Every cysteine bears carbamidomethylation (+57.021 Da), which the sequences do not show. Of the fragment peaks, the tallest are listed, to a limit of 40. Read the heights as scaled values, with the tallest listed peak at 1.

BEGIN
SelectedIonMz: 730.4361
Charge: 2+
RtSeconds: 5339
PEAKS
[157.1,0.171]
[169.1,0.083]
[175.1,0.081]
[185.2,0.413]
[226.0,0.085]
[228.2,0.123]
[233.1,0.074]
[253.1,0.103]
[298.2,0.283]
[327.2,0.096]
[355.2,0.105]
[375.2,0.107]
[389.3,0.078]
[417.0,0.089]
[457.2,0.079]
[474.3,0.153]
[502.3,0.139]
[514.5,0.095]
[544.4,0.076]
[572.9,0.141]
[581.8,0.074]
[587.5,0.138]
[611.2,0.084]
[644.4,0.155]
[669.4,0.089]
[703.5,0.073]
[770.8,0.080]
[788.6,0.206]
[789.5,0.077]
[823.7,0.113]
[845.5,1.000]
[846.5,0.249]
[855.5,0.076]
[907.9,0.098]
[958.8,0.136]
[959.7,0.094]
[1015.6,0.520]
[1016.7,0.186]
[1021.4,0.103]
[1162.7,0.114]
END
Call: LALFGLGGSGLVTVR
Reliability: near certain
Calculated mass: 1458.8558 Da
Precursor mass error: +1.2 ppm
Explained intensity: 70%
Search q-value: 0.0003
Protein match: UDP-N-acetylmuramoylalanine--D-glutamate ligase (murD, A0A2N9AIS7)
Protein positions: 12-26
Species: Methylorubrum extorquens
Residues the ladder does not order: L1-A2, G8-S9, T13-V14
Assignments:
m/z 175.1: y(1)
m/z 375.2: y(3)
m/z 474.3: y(4)
m/z 587.5: y(5)
m/z 644.4: y(6)
m/z 788.6: y(8)
m/z 845.5: y(9)
m/z 1015.6: y(11)
m/z 1162.7: y(12)
m/z 581.8: y(12)++
m/z 185.2: b(2)
m/z 298.2: b(3)
m/z 502.3: b(5)
m/z 457.2: y(4)-NH3
m/z 572.9: y(12)-H2O++
m/z 855.5: b(10)-H2O
m/z 157.1: a(2) or y(1)-H2O
m/z 789.5: y(8) iso1
m/z 846.5: y(9) iso1
m/z 1016.7: y(11) iso1

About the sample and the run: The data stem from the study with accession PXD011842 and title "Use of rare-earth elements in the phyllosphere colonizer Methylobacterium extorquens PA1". The sample under study is from Methylorubrum extorquens PA1. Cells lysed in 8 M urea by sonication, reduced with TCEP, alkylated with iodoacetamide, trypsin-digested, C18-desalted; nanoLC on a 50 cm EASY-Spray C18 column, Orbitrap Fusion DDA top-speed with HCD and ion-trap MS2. Sample conditions: strain: PA1; material: bacterial cells. Digestion protease: trypsin. How were the spectra acquired? On Orbitrap Fusion, using HCD. Fragment masses are of low resolution, good to about 0.5 m/z.